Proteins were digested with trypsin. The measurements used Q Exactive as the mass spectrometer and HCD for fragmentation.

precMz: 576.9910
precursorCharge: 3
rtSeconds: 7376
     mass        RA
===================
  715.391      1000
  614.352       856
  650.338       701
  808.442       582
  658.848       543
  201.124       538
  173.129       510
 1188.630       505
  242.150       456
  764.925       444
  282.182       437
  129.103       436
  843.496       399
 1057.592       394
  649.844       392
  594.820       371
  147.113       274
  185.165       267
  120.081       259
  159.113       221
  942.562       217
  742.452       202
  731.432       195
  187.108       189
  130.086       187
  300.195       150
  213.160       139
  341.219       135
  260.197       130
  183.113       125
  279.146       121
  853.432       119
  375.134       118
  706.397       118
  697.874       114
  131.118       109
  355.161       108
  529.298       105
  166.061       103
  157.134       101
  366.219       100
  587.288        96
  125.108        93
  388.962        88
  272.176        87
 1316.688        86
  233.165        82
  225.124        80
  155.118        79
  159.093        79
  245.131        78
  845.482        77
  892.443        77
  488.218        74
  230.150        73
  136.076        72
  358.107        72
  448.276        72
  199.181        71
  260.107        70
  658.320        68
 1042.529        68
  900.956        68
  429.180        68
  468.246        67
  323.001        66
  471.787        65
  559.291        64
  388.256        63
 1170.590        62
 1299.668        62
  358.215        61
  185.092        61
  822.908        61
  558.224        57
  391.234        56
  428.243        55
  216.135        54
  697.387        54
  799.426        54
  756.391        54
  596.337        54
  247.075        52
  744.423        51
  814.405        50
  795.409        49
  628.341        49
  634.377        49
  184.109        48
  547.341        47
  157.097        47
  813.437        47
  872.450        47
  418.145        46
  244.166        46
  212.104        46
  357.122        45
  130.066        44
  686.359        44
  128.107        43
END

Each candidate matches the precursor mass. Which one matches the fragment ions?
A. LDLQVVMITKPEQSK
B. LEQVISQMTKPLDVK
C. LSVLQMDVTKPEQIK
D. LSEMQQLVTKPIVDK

Best fit: C
Ion matches (b and y): 3 for A, 3 for B, 19 for C and 5 for D.

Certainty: near certain
Assignments:
715.391,y12(2+)
614.352,y5
650.338,y11-NH3(2+)
808.442,y14(2+)
658.848,y11(2+)
201.124,b2
173.129,a2
1188.630,y10
242.150,internal LQ
764.925,y13(2+)
282.182,b3-H2O
129.103,y1-H2O
843.496,y7
1057.592,y9
649.844,y11-H2O(2+)
594.820,y10(2+)
147.113,y1
185.165,internal VL-CO
159.113,internal SV-CO
942.562,y8
742.452,y6
187.108,internal SV
130.086,y1-NH3
300.195,b3
213.160,internal VL
341.219,internal VLQ
260.197,y2
183.113,b2-H2O
375.134,internal QMD
355.161,internal PEQ
529.298,y9(2+)
1316.688,y11
488.218,internal LQMD
230.150,internal TK
260.107,internal QM
468.246,internal PEQI
471.787,y8(2+)
388.256,y3
1299.668,y11-NH3
596.337,y5-H2O
247.075,internal MD